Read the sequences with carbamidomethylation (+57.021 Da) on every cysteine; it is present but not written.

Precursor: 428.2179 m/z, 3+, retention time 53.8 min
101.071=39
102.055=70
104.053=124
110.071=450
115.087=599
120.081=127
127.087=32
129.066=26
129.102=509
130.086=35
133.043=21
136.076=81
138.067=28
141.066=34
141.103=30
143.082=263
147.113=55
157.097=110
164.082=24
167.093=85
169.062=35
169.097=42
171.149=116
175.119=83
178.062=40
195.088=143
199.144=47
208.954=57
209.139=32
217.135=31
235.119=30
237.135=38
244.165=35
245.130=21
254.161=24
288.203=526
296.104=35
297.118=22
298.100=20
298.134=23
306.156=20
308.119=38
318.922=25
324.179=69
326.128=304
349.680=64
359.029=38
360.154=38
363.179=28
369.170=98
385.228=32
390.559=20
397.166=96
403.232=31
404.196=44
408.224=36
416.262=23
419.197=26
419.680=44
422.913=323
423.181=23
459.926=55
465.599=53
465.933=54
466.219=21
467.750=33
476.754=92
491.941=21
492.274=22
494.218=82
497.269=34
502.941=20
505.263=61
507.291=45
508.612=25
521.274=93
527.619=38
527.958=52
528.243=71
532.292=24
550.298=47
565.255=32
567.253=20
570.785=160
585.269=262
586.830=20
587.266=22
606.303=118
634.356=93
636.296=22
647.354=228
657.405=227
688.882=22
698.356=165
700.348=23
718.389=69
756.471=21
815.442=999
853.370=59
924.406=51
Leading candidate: AAMGHPAPFDLR
Reliability: firm, 99%
Modified residues: none; Elemental formula: C57H87N17O15S; Mass error: +2.4 ppm; Explained intensity: 57%; Cleavages seen: 11 of 11; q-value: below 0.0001; Neutral mass: 1281.632 Da; Order taken from the database: none
Labelled peaks: 104.05 is Imm-M; 110.07 is Imm-H; 115.09 is a2; 120.08 is Imm-F; 141.10 is int. PA-CO; 143.08 is b2; 167.09 is int. GH-CO; 169.10 is int. PA; 175.12 is y1; 195.09 is int. GH; 217.14 is int. PF-CO; 235.12 is int. HP; 245.13 is int. PF; 288.20 is y2; 306.16 is int. HPA; 324.18 is y5^2; 326.13 is int. MGH; 360.15 is int. PFD; 363.18 is int. GHPA; 397.17 is int. AMGH; 403.23 is y3; 408.22 is y7^2; 423.18 is int. MGHP; 467.75 is y8-H2O^2; 476.75 is y8^2; 505.26 is y9^2; 528.24 is int. PAPFD; 532.29 is y4-H2O; 550.30 is y4; 565.26 is b6; 570.79 is y10^2; 606.30 is y11^2; 636.30 is b7; 647.35 is y5; 718.39 is y6; 815.44 is y7

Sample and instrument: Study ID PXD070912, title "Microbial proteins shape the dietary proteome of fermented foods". Recorded for this sample: material: tempeh; extract: SDS lysate, S-Trap tryptic peptides. Digestion of the proteins employed trypsin. Acquired on Orbitrap Exploris 480 with HCD.